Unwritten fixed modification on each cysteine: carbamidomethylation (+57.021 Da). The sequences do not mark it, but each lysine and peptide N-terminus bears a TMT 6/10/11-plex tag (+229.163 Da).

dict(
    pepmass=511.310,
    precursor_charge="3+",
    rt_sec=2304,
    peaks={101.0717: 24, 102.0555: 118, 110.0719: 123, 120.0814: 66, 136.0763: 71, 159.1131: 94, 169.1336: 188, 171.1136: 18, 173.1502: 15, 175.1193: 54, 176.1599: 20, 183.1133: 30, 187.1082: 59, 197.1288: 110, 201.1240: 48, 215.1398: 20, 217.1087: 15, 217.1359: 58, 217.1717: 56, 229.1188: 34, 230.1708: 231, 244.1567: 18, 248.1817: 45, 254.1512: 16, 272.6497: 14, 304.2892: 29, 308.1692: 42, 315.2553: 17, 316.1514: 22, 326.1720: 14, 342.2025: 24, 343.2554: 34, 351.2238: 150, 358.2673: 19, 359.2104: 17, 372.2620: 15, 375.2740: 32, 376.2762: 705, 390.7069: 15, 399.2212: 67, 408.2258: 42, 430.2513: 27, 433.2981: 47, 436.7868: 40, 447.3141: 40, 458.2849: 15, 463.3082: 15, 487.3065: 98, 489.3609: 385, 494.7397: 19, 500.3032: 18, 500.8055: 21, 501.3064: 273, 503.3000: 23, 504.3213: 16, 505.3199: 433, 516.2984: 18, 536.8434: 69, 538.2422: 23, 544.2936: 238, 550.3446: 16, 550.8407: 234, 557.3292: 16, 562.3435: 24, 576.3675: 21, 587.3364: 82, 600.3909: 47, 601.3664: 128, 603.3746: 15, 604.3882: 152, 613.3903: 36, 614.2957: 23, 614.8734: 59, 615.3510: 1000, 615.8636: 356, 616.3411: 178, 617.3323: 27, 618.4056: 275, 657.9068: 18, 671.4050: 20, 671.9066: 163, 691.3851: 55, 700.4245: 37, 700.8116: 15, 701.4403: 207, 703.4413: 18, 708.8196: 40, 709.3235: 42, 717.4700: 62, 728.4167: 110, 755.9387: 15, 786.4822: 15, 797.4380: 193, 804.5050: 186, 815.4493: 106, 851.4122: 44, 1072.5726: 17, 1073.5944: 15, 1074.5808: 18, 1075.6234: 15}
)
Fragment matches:
y1: 376.2762
y2: 489.3609
y3: 618.4056
b3: 544.2936
cleaved tag: 230.1708
b6-18: 797.4380
y5: 804.5050
immonium E: 102.0555
b5: 728.4167
b6: 815.4493
y4: 717.4700
y3-18: 600.3909
a5: 700.4245
b2: 430.2513
internal VEL: 342.2025
internal SVE: 316.1514
y1-18: 358.2673
a3: 516.2984
b1: 359.2104
Call: EANAISVELK
Conf.: firm
Formula: C62[13C]8H120N14[15N]2O21 | Cleavages seen: 8 of 9 | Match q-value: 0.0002 | Precursor neutral mass: 1530.908 Da | Order not fixed by the main ion series: A4-I5

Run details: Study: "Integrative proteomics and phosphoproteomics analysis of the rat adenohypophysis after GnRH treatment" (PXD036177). This sample is of Rattus norvegicus origin. Recorded for this sample: material: adenohypophysis; multiplexed conditions: negative control and GnRH (gonadorelin) treated. Digest: trypsin. Acquisition details: instrument Q Exactive HF, fragmentation HCD.